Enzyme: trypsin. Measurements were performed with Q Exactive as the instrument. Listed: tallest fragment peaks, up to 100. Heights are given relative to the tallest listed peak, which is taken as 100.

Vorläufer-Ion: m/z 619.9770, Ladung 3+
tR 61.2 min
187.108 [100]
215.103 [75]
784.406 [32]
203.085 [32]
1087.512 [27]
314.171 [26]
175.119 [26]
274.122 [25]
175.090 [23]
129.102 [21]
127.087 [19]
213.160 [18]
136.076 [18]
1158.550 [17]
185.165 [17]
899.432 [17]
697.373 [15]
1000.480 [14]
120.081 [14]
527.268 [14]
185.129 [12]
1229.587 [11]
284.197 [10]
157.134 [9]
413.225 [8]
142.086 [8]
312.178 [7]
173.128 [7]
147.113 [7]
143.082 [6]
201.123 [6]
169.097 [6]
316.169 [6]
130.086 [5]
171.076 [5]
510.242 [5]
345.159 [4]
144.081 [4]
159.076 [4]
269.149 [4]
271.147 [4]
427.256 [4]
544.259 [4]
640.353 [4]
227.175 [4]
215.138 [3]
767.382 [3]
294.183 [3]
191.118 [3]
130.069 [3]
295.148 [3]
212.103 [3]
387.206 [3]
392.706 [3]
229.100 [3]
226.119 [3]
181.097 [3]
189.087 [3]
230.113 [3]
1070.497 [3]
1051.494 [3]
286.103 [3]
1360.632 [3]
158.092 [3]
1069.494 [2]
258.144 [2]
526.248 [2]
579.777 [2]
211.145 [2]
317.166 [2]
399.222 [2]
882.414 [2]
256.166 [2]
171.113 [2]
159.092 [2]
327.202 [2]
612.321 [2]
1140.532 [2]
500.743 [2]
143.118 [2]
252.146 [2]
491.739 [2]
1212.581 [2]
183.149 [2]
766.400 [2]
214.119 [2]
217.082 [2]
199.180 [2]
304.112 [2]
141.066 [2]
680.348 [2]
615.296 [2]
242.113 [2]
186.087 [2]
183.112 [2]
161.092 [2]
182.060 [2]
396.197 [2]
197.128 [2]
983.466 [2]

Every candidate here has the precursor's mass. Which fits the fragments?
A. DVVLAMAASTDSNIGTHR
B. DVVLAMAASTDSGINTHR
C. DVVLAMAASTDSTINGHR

B

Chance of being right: 99%
Assigned peaks:
175.12	y1
312.18	y2
413.23	y3
527.27	y4
640.35	y5
697.37	y6
784.41	y7
392.71	y7 2+
899.43	y8
1000.48	y9
500.74	y9 2+
1087.51	y10
544.26	y10 2+
1158.55	y11
579.78	y11 2+
1229.59	y12
615.30	y12 2+
1360.63	y13
215.10	b2
314.17	b3
427.26	b4
158.09	y1-NH3
295.15	y2-NH3
396.20	y3-NH3
510.24	y4-NH3
680.35	y6-NH3
766.40	y7-H2O
767.38	y7-NH3
882.41	y8-NH3
491.74	y9-H2O 2+
1069.49	y10-H2O
1140.53	y11-H2O
187.11	a2
141.07	AS-H2O internal
143.08	AA internal
143.12	GI-CO internal
157.13	LA-CO internal
159.08	AS internal
161.09	ST-CO internal
171.08	ST-H2O internal
171.11	GI internal
175.09	AM-CO internal
185.13	LA internal
185.17	VL-CO internal
189.09	ST internal
203.09	AM internal
212.10	AAS-H2O internal
213.16	VL internal
217.08	TD internal
230.11	AAS internal
258.14	SGI internal
274.12	AMA internal
284.20	VLA internal
286.10	STD-H2O internal
304.11	STD internal
316.17	LAM internal
345.16	AMAA internal
387.21	LAMA internal
1070.50	y10-H2O M+1